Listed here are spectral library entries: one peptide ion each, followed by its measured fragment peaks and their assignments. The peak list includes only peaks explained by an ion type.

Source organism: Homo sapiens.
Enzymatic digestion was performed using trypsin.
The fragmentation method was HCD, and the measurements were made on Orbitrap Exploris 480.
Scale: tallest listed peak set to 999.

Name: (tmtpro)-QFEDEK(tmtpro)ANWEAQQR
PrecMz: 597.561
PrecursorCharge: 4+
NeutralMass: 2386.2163
mzs: [120.081, 158.092, 159.092, 175.119, 217.082, 227.066, 245.077, 277.118, 286.151, 303.177, 305.214, 405.278, 414.209, 431.236, 433.273, 502.273, 552.345, 562.352, 563.315, 580.341, 613.306, 631.316, 677.379, 693.383, 709.384, 728.901, 785.922, 817.394, 824.412, 914.410, 931.438, 970.480, 1002.475]
intensities: [882, 133, 511, 435, 91, 81, 161, 71, 135, 101, 692, 116, 70, 156, 999, 745, 118, 73, 83, 472, 91, 579, 124, 261, 208, 89, 96, 288, 330, 86, 161, 64, 75]
ann: ["imm. F", "y1-NH3", "imm. W", "y1", "internal-ED-CO", "internal-ED-H2O", "internal-ED", "internal-FE", "y2-NH3", "y2", "intact tag", "a1", "y3-NH3", "y3", "b1", "y4", "a2", "internal-EK(tmtpro)", "b2-NH3", "b2", "y5-H2O", "y5", "internal-DEK(tmtpro)", "b6 2+", "b3", "b7 2+", "b8 2+", "y6", "b4", "y7-NH3", "y7", "b11-NH3 2+", "y8"]
Confidence in the match: near certain